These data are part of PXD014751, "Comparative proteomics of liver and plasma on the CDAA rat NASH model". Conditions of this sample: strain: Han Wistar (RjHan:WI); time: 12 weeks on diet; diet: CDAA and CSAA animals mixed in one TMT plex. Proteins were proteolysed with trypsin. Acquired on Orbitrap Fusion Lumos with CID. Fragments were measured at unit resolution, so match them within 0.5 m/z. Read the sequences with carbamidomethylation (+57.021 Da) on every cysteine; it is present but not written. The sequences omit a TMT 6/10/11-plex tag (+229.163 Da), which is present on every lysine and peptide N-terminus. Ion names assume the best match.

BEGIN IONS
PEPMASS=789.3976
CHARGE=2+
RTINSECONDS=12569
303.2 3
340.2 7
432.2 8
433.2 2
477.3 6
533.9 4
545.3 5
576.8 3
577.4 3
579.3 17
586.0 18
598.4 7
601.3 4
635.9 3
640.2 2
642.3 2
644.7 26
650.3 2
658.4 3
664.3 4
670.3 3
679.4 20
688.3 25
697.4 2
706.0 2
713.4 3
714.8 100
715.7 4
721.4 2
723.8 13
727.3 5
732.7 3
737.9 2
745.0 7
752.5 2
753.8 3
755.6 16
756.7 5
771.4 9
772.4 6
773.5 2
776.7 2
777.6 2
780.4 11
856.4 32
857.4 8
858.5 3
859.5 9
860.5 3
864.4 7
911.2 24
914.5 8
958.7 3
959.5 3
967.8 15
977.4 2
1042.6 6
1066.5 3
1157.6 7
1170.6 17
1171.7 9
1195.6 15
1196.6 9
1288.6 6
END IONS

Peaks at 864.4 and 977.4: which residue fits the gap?
Gap: 113.0 | Match: leucine or isoleucine (L/I) | Residue mass: 113.1

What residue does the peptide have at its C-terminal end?
Leucine or isoleucine [L/I].

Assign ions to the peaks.
601.3 (b3), 664.3 (y6), 714.8 (b4), 715.7 (b4 M+1), 780.4 (p-H2O^2+), 864.4 (y8), 914.5 (b6), 977.4 (y9), 1042.6 (b7), 1157.6 (b8), 1288.6 (b9)

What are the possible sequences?
EIEIAEQDMSAL
Conf.: firm

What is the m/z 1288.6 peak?
m/z 1288.6 corresponds to b9, i.e. the first 9 residues (EIEIAEQDM), charge 1+.

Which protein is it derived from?
S-adenosylhomocysteine hydrolase-like protein 1 (Ahcyl1, B5DFN2), residues 72 to 83.